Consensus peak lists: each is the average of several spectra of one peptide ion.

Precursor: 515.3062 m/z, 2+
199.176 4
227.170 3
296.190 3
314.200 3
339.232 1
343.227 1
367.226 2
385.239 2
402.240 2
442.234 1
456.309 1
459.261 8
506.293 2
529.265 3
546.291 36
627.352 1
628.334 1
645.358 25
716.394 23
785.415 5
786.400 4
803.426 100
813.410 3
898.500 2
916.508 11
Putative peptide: LLSAVSGLNR
Estimated probability: 99%
Mods: none
Formula: C44H80N14O14
Calculated mass: 1028.5978 Da
Explained intensity: 97%
Cleavages seen: 7 of 9
Order taken from the database: L8-R10
Labelled peaks:
m/z 199.18: a2
m/z 227.17: b2
m/z 296.19: b3-H2O
m/z 314.20: b3
m/z 367.23: b4-H2O
m/z 385.24: b4
m/z 402.24: y3
m/z 442.23: y4-NH3
m/z 459.26: y4
m/z 506.29: parent-H2O(2+)
m/z 529.27: y5-NH3
m/z 546.29: y5
m/z 627.35: y6-H2O
m/z 628.33: y6-NH3
m/z 645.36: y6
m/z 716.39: y7
m/z 785.42: y8-H2O
m/z 786.40: y8-NH3
m/z 803.43: y8
m/z 898.50: y9-H2O
m/z 916.51: y9

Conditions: Sample organism: Zea mays. Peptides were fragmented with CID.